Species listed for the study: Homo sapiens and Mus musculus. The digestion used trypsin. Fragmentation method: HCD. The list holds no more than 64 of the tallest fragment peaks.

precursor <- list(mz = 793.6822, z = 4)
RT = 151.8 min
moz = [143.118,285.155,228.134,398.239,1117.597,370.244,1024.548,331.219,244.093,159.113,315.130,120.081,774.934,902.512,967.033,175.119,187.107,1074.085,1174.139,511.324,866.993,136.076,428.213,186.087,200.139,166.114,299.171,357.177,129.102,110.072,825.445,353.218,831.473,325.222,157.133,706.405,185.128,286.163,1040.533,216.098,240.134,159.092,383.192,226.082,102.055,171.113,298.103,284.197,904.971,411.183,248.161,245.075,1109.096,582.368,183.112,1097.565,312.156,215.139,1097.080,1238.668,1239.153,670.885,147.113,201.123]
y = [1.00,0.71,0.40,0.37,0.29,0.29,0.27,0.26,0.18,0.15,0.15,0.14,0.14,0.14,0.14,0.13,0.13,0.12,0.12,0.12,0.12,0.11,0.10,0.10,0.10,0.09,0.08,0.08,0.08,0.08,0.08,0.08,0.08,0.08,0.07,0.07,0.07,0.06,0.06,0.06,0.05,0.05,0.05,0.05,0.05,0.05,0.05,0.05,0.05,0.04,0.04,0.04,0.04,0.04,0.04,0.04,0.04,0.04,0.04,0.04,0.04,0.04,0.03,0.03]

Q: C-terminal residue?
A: Arginine, written R.

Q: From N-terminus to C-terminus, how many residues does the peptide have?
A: Its length is 30 residues.

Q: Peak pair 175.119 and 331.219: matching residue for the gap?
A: Measured gap 156.100 versus residue mass 156.101: a match to arginine (R).

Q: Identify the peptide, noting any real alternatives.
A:
#1 (cam)-IGGILANELSVDEAALHAAVIAINEAIDRR | fairly confident

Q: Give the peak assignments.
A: 102.06 [imm E], 110.07 [imm H], 143.12 [a1], 157.13 [int(LA-CO)], 159.11 [int(SV-CO)], 166.11 [y2²⁺], 171.11 [b1], 175.12 [y1], 183.11 [int(LS-H2O)], 185.13 [int(LA)], 186.09 [int(AN)], 187.11 [int(SV)], 200.14 [a2], 201.12 [int(LS)], 216.10 [int(NE-CO)], 226.08 [int(NE-H2O)], 228.13 [b2], 244.09 [int(NE)], 245.08 [int(DE)], 284.20 [int(GIL)], 285.16 [b3], 299.17 [int(LAN)], 315.13 [int(ANE)], 331.22 [y2], 357.18 [int(NEL)], 370.24 [a4], 398.24 [b4], 428.21 [int(LANE)], 511.32 [b5], 670.89 [y12²⁺], 706.41 [y13²⁺], 774.93 [y14²⁺], 825.45 [b8], 831.47 [y15²⁺], 866.99 [y16²⁺], 902.51 [y17²⁺], 967.03 [y18²⁺], 1024.55 [y19²⁺], 1074.09 [y20²⁺], 1117.60 [y21²⁺], 1174.14 [y22²⁺], 1238.67 [y23²⁺]

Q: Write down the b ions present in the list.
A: b1, b2, b3, b4, b5 and b8.

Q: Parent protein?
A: Ras GTPase-activating-like protein IQGAP1 (IQGAP1, P46940, Homo sapiens), residues 202 to 231; number of other genes with the same peptide: 2.